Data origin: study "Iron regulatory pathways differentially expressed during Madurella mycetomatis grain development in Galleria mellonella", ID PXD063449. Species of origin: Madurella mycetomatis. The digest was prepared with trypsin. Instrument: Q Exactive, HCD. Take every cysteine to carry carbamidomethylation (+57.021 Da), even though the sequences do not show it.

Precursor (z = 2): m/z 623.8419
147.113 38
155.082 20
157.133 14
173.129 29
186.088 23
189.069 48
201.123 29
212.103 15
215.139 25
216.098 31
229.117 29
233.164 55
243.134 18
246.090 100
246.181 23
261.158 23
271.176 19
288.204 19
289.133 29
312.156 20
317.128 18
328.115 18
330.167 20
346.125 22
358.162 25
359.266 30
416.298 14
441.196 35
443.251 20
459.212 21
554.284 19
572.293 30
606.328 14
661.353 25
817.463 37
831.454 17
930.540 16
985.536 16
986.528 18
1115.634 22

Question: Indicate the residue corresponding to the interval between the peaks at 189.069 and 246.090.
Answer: The separation is 57.021, consistent with glycine (G) at residue mass 57.021.

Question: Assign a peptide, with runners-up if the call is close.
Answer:
1. MGGALEDTILVK [firm, 99%]

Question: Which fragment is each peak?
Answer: 147.113 -> y1 | 186.088 -> GGA internal | 189.069 -> b2 | 246.090 -> b3 | 246.181 -> y2 | 289.133 -> a4 | 312.156 -> DTI-18 internal | 317.128 -> b4 | 328.115 -> EDT-18 internal | 330.167 -> DTI internal | 346.125 -> EDT internal | 358.162 -> LED internal | 359.266 -> y3 | 443.251 -> DTIL internal | 459.212 -> LEDT internal | 817.463 -> y7 | 930.540 -> y8 | 1115.634 -> y11